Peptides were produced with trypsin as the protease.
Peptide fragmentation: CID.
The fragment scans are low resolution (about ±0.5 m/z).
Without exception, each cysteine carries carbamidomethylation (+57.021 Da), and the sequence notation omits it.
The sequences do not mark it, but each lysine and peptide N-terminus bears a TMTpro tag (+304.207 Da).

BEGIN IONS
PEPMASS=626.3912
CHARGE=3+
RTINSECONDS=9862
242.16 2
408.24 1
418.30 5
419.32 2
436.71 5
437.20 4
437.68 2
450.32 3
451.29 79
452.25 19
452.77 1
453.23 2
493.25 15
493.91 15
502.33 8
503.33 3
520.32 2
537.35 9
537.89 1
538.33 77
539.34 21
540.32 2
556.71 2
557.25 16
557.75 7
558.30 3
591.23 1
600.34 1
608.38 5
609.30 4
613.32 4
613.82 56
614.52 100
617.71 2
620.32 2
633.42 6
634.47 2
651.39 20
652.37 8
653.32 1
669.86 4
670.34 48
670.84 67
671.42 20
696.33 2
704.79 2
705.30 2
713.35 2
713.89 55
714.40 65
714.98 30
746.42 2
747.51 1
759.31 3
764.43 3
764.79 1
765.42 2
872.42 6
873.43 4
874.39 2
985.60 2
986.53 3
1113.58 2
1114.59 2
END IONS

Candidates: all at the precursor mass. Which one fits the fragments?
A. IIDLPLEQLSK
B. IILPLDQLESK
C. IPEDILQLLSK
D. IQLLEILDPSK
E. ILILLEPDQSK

The peptide is IPEDILQLLSK (C). Number of matched b and y ions: 5 for A, 4 for B, 11 for C, 3 for D and 4 for E.

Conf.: near certain
Fragment assignments: 418.30 b1+, 419.32 b1+ isotope, 436.71 b5++, 451.29 y1+, 452.25 y1+ isotope, 493.25 b6++, 538.33 y2+, 539.34 y2+ isotope, 557.25 b7++, 608.38 y8-H2O++, 613.82 b8++, 633.42 y3-H2O+, 634.47 y3-H2O+ isotope, 651.39 y3+, 652.37 y3+ isotope, 670.84 b9++, 714.40 b10++, 759.31 b4+, 764.43 y4+, 872.42 b5+, 985.60 b6+, 1113.58 b7+